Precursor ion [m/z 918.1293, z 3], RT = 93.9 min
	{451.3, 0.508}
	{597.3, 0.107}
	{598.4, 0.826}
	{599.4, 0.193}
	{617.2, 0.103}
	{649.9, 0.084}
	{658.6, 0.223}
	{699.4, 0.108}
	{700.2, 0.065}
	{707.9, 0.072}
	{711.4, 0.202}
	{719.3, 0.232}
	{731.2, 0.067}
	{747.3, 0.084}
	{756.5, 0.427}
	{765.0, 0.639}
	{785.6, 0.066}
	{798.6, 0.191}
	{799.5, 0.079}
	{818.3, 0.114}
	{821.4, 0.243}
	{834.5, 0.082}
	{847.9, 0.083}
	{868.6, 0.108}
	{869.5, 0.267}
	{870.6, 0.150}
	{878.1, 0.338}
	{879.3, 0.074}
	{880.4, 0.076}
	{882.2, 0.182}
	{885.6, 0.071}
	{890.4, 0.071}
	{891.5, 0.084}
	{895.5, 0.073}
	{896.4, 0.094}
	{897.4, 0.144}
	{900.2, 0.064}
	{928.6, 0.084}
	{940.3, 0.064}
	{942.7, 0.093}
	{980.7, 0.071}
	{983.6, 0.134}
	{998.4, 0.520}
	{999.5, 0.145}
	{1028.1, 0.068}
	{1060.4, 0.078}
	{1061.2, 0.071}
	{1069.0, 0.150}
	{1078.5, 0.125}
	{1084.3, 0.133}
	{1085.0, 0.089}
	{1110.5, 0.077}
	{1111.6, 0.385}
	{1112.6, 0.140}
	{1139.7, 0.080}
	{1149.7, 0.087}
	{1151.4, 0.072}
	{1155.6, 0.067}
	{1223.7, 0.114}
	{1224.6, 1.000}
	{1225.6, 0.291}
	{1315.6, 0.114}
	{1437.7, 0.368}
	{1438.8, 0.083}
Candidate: [+304.2071]-GQC[+47.9847]DLELINVC[+57.0215]NENSLFK[+304.2071], probability 85%; another sequence or form, probability 15%
Formula: C104[13C]14H192N26[15N]4O40S2
Precursor mass error: -1.6 ppm
Intensity explained: 67%
From protein: Clathrin heavy chain 1 (CLTC, Q00610)
Residues: 924-941
Protein's organism: Homo sapiens
Measured neutral mass: 2751.366 Da
Residues whose order the peaks leave open: G1-D4, N12-N14
Assignments: 1224.6 -> b(8), 598.4 -> y(2), 765.0 -> y(10)(2+), 998.4 -> b(6), 451.3 -> y(1), 756.5 -> b(4), 1111.6 -> b(7), 1437.7 -> b(10), 878.1 -> y(12)(2+), 1225.6 -> b(8) isotope, 821.4 -> y(11)(2+), 719.3 -> b(10)(2+), 658.6 -> y(8)(2+), 711.4 -> y(3), 599.4 -> y(2) isotope, 798.6 -> y(4), 1069.0 -> b(16)-18(2+), 999.5 -> b(6) isotope, 1112.6 -> b(7) isotope, 1315.6 -> y(8), 942.7 -> y(13)(2+), 1438.8 -> b(10) isotope, 895.5 -> y(5)-17, 707.9 -> y(9)(2+), 1155.6 -> y(7)

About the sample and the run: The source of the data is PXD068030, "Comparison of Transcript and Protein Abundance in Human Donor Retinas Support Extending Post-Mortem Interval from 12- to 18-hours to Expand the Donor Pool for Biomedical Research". The sample material stems from Homo sapiens. The sample: material: retina (macular punch inferior to fovea); mixed in multiplex: post-mortem interval 12 h and 18 h, 7 donors; fraction: high pH fraction 24% acetonitrile. Protein cleavage by trypsin. Instrument: Orbitrap Eclipse, CID. The fragment scans are low resolution (about ±0.5 m/z).